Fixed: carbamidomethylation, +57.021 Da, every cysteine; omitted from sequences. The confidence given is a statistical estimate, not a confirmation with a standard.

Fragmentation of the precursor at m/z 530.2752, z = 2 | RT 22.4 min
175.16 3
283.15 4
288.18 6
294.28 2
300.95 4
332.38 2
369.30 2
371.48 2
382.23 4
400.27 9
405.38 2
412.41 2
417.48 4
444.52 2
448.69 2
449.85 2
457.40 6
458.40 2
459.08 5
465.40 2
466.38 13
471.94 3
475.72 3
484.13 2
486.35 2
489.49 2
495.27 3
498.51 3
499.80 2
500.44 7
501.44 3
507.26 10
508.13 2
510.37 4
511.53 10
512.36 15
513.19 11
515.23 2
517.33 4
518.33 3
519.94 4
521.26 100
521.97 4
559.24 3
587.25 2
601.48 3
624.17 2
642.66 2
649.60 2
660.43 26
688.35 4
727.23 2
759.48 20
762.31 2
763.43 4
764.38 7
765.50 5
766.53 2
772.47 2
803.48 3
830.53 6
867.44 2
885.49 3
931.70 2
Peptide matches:
1. GATAVQDELR, probability 99%
Modifications: none; Chemical formula: C43H74N14O17; Monoisotopic mass: 1058.5356 Da; Neutral mass: 1058.536 Da
Assignments: 175.16 [y1], 283.15 [b4-H2O], 288.18 [y2], 382.23 [b5-H2O], 400.27 [b5], 466.38 [y8^2+], 510.37 [b6-H2O], 521.26 [p-H2O^2+], 660.43 [y5], 759.48 [y6], 772.47 [b8], 830.53 [y7], 867.44 [b9-H2O], 885.49 [b9]

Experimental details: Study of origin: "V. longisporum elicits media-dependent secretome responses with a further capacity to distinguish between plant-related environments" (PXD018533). Source species: Verticillium longisporum. The sample: strain: Vl43; material: culture supernatant (exoproteome); medium: simulated xylem medium; time: 4 days in test medium after 4 days pre-culture. Protein digestion was performed with trypsin. MS instrument: LTQ Orbitrap Velos | fragmentation: CID. Fragment masses are of low resolution, good to about 0.5 m/z.